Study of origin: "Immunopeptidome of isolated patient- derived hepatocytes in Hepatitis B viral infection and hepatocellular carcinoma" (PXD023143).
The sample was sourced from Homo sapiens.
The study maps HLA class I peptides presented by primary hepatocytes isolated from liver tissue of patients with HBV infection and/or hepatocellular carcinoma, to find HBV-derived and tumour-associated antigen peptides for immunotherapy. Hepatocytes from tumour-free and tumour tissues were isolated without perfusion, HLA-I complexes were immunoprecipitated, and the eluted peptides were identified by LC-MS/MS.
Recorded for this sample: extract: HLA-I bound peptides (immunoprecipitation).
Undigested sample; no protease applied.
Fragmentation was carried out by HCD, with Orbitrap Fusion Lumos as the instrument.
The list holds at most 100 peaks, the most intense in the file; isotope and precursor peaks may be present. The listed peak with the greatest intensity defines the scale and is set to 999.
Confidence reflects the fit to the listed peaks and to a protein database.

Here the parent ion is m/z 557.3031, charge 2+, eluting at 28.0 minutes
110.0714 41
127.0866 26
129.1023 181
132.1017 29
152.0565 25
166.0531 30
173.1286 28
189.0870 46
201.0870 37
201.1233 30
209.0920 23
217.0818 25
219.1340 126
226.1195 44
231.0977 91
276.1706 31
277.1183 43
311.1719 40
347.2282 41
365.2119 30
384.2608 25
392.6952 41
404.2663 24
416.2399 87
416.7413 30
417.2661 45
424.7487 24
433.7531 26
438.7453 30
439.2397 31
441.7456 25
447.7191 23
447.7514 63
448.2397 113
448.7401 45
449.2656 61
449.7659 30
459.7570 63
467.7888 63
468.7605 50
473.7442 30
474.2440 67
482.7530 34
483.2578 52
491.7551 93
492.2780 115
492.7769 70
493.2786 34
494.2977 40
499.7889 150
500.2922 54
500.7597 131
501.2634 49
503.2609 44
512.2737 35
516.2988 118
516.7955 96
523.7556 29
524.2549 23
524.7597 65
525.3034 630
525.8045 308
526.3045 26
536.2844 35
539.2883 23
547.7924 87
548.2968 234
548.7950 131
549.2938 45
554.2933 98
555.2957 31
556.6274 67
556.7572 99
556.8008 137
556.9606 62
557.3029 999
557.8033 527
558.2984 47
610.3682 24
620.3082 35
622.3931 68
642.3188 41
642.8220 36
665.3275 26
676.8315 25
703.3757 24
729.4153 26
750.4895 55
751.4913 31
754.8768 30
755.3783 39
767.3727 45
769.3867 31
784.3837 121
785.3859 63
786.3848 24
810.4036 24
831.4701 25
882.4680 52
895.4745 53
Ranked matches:
1) DTM(+15.99)KKFKSL | secure
Modified residues: oxidation on M3 | Molecular formula: C49H84N12O15S | Mass error: +1.5 ppm | Share of listed intensity explained: 56% | Backbone bonds with an ion: 8 of 8 | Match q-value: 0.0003 | From protein: Mediator of RNA polymerase II transcription subunit 10 (MED10, Q9BTT4) | Measured neutral mass: 1112.592 Da
Peak annotations: 132.1017 (y1), 189.0870 (a2), 201.1233 (y2-H2O), 217.0818 (b2), 219.1340 (y2), 347.2282 (y3), 404.2663 (internal KKF), 417.2661 (y7-CH4SO++), 448.2397 (b7++), 448.7401 (b7++ M+1), 449.2656 (y7++), 449.7659 (y7++ M+1), 467.7888 (y8-CH4SO++), 482.7530 (b8-H2O++), 491.7551 (b8++), 494.2977 (y4), 499.7889 (y8++), 500.2922 (y8++ M+1), 525.3034 (precursor-CH4SO++), 525.8045 (precursor-CH4SO++ M+1), 526.3045 (precursor-CH4SO++ M+2), 548.2968 (precursor-H2O++), 548.7950 (precursor-H2O++ M+1), 549.2938 (precursor-H2O++ M+2), 557.3029 (precursor++), 557.8033 (precursor++ M+1), 620.3082 (b5), 622.3931 (y5), 703.3757 (b6-CH4SO), 750.4895 (y6), 751.4913 (y6 M+1), 767.3727 (b6), 831.4701 (b7-CH4SO), 895.4745 (b7)